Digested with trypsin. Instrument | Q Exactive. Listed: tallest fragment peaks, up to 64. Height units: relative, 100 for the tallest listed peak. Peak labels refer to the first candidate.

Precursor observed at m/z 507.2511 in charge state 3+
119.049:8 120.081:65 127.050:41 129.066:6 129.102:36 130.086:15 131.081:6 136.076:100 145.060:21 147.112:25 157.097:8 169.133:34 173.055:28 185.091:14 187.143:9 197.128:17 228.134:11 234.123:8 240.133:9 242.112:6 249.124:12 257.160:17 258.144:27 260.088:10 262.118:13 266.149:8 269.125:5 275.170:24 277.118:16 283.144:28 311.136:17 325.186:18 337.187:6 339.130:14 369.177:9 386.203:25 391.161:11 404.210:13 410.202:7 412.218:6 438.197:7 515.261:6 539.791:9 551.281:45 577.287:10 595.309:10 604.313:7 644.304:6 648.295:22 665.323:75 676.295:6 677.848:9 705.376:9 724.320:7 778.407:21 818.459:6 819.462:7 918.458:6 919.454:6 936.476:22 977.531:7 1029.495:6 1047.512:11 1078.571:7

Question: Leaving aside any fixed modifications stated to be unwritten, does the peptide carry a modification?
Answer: No, nothing to report.

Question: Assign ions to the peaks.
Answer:
120.08,F immonium
129.10,y1-18
130.09,y1-17
145.06,a2
147.11,y1
157.10,int. SP-28
169.13,int. PV-28
173.06,b2
185.09,int. SP
197.13,int. PV
228.13,int. VQ
234.12,int. NF-28
249.12,int. FE-28
257.16,y2-18
258.14,y2-17
260.09,b3
262.12,int. NF
275.17,y2
277.12,int. FE
325.19,int. PVQ
339.13,b4-18
386.20,y3-18
391.16,int. NFE
404.21,y3
412.22,int. SPVQ
438.20,b5-18
551.28,y4
648.30,y5-17
665.32,y5
724.32,b8-18
778.41,y6
918.46,y8-18
919.45,y8-17
936.48,y8
1047.51,y9-17

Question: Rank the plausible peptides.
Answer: GDSPVQGTINFEQK
Probability: 0.99

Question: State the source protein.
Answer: Superoxide dismutase [Cu-Zn] (SOD1, Q8HXQ0, Macaca mulatta), residues 11 to 24.

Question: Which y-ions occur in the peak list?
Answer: y1, y2, y3, y4, y5, y6 and y8.